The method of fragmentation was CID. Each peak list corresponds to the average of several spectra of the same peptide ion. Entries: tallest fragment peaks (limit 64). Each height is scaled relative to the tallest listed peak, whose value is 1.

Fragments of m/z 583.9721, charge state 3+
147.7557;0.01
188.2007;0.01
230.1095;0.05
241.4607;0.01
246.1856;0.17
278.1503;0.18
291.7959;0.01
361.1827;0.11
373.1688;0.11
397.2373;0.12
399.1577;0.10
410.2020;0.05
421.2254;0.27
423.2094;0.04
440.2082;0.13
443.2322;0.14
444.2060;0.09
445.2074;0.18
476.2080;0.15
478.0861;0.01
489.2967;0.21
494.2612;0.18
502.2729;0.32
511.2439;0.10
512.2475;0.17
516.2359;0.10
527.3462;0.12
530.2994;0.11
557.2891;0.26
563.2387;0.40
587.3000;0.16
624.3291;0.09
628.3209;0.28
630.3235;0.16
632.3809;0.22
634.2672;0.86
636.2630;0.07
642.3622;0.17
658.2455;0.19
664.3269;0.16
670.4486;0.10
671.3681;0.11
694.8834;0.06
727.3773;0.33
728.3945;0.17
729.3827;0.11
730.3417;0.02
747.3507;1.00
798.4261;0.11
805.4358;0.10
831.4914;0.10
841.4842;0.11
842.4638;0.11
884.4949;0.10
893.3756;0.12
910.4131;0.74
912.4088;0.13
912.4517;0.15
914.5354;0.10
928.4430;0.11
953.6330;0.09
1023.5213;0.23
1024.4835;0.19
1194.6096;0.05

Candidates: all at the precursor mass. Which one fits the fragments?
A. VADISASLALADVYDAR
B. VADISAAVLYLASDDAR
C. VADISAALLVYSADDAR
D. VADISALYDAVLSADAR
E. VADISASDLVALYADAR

B, which is VADISAAVLYLASDDAR. For the b and y ions, the match counts are 2 for A, 11 for B, 5 for C, 2 for D and 2 for E.

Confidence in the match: almost certain
Peak assignments:
230.1095  int. SAA
361.1827  y3+
476.2080  y4+
489.2967  int. VLYL
512.2475  y9++
557.2891  b6+
563.2387  y5+
624.3291  y12-NH3++
628.3209  b7+
634.2672  y6+
727.3773  b8+
730.3417  y7-NH3+
747.3507  y7+
893.3756  y8-NH3+
910.4131  y8+
1023.5213  y9+